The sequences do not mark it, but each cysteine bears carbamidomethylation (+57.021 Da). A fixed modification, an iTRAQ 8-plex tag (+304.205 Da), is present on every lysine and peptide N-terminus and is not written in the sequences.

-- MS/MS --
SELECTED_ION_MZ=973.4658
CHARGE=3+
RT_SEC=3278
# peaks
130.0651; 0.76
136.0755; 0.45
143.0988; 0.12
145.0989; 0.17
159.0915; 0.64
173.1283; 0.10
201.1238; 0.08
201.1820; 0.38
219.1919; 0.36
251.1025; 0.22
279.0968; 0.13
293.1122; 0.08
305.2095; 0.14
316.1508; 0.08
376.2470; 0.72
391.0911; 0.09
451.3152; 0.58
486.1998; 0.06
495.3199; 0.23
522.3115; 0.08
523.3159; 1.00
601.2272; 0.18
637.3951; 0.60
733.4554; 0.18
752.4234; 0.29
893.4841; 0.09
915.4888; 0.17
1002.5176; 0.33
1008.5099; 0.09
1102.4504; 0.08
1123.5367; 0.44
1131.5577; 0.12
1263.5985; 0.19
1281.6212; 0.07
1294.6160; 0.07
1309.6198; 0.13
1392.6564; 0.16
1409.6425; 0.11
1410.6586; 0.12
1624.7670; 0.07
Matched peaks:
| m/z | ion |
|---|---|
| 451.3152 | y1 +K |
| 637.3951 | y2 +W |
| 752.4234 | y3 +D |
| 915.4888 | y4 +Y |
| 1002.5176 | y5 +S |
| 1131.5577 | y6 +E |
| 1294.6160 | y7 +Y |
| 1409.6425 | y8 +D |
| 376.2470 | b1 +A |
| 523.3159 | b2 +F |
| 733.4554 | b4 +PL |
| 893.4841 | b5 +C |
| 1008.5099 | b6 +D |
| 1123.5367 | b7 +D |
| 1309.6198 | b8 +W |
| 1410.6586 | b9 +T |
| 1624.7670 | b11 +VD |
| 1392.6564 | b9-H2O |
| 495.3199 | a2 |
| 1281.6212 | a8 |
| 173.1283 | internal-TV-CO |
| 201.1238 | internal-TV |
| 251.1025 | internal-SY |
| 279.0968 | internal-DY |
| 293.1122 | internal-YE |
| 316.1508 | internal-TVD |
| 391.0911 | internal-CDD |
| 486.1998 | internal-PLCD |
| 601.2272 | internal-PLCDD |
| 136.0755 | imm. Y |
| 159.0915 | imm. W |
| 305.2095 | whole tag |
Sequence: AFPLCDDWTVDYESYDWK
Certainty: secure, 99%
Alternative assignments: none in contention
PTMs: only the fixed ones; Calculated mass: 2917.3730 Da; Precursor mass error: +0.9 ppm; Bond coverage: 16 of 17; Protein match: Elongation factor 1-gamma (C7M84_022687, A0A3R7NDA8); Protein's organism: Penaeus vannamei; Observed mass: 2917.376 Da; Cleavage: one end was not made by the enzyme; Order not shown by the fragments: P3-L4

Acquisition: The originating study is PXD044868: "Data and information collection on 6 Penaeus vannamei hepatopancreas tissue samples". The sample was prepared from Penaeus vannamei. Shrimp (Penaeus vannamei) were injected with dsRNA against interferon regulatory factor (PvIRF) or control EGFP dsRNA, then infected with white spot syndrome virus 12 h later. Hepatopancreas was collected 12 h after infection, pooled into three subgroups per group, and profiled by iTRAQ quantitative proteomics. Proteins were proteolysed with trypsin. The mass spectrometer used for acquisition was Q Exactive HF.